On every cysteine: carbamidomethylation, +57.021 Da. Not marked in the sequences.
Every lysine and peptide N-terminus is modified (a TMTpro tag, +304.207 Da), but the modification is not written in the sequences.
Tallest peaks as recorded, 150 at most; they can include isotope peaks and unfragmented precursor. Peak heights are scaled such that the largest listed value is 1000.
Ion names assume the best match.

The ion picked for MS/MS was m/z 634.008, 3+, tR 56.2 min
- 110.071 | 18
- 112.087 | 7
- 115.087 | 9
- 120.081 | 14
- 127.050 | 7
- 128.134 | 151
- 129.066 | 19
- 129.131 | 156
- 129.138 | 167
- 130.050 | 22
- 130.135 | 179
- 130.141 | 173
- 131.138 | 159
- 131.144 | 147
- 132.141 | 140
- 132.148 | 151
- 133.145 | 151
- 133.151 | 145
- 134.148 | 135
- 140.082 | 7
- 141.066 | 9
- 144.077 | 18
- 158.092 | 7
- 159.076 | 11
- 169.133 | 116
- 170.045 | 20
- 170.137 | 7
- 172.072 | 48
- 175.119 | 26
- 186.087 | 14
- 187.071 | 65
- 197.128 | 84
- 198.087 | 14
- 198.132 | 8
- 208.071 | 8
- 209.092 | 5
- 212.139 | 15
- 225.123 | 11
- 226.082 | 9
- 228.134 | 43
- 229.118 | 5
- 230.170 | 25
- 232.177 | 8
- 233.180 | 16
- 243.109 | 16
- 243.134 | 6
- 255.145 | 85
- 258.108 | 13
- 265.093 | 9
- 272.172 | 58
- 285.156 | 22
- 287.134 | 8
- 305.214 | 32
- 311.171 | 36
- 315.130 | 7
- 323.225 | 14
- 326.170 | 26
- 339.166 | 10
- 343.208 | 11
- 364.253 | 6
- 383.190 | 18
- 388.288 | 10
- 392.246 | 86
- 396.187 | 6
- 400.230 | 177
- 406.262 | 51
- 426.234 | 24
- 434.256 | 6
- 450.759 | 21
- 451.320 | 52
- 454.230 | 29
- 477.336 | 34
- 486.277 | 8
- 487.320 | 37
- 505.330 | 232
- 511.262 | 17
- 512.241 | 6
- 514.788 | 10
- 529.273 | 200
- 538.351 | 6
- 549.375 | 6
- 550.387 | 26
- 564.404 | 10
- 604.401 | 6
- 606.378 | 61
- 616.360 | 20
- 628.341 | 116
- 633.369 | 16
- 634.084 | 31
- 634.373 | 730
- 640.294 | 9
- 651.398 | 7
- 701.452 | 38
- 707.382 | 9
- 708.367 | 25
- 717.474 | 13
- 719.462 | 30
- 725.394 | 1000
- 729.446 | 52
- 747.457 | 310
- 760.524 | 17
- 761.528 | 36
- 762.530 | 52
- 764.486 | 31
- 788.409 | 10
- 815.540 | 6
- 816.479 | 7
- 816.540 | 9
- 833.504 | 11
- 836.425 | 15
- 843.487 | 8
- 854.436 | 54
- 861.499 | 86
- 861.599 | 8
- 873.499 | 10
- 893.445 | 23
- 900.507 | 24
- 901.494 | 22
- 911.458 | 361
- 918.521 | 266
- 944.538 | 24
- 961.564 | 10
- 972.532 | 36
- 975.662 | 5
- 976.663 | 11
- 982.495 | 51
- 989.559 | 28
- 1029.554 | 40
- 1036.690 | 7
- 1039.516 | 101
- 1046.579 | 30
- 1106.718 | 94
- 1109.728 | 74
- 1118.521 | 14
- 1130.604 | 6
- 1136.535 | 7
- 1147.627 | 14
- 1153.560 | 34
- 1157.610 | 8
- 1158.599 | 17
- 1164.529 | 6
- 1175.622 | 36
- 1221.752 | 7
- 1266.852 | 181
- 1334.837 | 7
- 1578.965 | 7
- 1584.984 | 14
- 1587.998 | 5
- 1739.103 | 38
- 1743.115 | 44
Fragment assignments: Imm-R-NH3 = 112.09; reporter = 128.13; int(GA) = 129.07; reporter = 129.13; reporter = 129.14; reporter = 130.14; reporter = 130.14; reporter = 131.14; reporter = 131.14; reporter = 132.14; reporter = 132.15; reporter = 133.15; reporter = 133.15; reporter = 134.15; int(NG-CO) = 144.08; y1-NH3 = 158.09; int(GE-CO) = 159.08; int(PV-CO) = 169.13; int(PV-CO) 13C = 170.14; int(NG) = 172.07; y1 = 175.12; int(GAG) = 186.09; int(GE) = 187.07; int(PV) = 197.13; int(PV) 13C = 198.13; int(LE-H2O) = 225.12; int(LN) = 228.13; int(VE) = 229.12; int(NGA) = 243.11; int(LE) = 243.13; y2-NH3 = 255.15; int(AGE) = 258.11; y2 = 272.17; int(LNG) = 285.16; cleaved tag = 305.21; int(GAGE) = 315.13; int(EPV) = 326.17; y3 = 343.21; a1 = 364.25; int(GEPV) = 383.19; b1 = 392.25; y4 = 400.23; int(PVEGA) = 454.23; a2 = 477.34; b2-H2O = 487.32; b2 = 505.33; y5-H2O = 511.26; y5-NH3 = 512.24; y5 = 529.27; a3 = 606.38; b3-H2O = 616.36; y6 = 628.34; y7-H2O = 707.38; y7-NH3 = 708.37; a4 = 719.46; y7 = 725.39; b4-H2O = 729.45; b4 = 747.46; a5 = 833.50; y8-H2O = 836.43; b5-H2O = 843.49; y8 = 854.44; b5 = 861.50; y9-H2O = 893.45; b6-H2O = 900.51; b6-NH3 = 901.49; y9 = 911.46; b6 = 918.52; a7 = 961.56; b7-NH3 = 972.53; y10 = 982.50; b7 = 989.56; b8-NH3 = 1029.55; y11 = 1039.52; b8 = 1046.58; y12-NH3 = 1136.54; a9 = 1147.63; y12 = 1153.56; b9-H2O = 1157.61; b9-NH3 = 1158.60; b9 = 1175.62
Call: SLELNGAGEPVEGAPR 0.99
Chemical formula: C75[13C]7H135N21[15N]2O28 | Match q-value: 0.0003 | Observed mass: 1899.002 Da | Order not shown by the fragments: E3-L4

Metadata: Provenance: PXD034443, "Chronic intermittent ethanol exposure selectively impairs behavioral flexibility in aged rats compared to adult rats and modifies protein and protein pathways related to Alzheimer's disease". Origin (species): Rattus norvegicus. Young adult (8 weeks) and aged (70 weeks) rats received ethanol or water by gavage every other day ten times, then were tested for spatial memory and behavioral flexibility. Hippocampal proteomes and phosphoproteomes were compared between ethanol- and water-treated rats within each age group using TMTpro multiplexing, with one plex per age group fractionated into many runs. Experimental condition: material: hippocampus; time: aged (70 weeks old at start); tmt mix: ethanol gavage and water gavage rats; fraction: 15. Proteins were cut into peptides with trypsin. The instrument was Q Exactive HF.